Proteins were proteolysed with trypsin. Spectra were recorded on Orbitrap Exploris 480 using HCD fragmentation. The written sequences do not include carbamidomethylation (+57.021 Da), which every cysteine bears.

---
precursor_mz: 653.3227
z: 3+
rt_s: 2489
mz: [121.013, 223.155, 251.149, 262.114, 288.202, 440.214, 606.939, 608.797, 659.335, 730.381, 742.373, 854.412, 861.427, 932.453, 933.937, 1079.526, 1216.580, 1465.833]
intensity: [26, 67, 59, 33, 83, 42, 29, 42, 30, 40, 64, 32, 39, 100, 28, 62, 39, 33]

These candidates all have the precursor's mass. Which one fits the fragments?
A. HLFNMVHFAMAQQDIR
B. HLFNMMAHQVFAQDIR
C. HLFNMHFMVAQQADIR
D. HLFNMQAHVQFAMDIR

Best fit: A

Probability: 99%
Ions assigned: 288.202 = y2+; 659.335 = y5+; 730.381 = y6+; 861.427 = y7+; 932.453 = y8+; 1079.526 = y9+; 1216.580 = y10+; 608.797 = y10++; 854.412 = y14++; 251.149 = b2+; 742.373 = b6+; 440.214 = b7++; 223.155 = a2+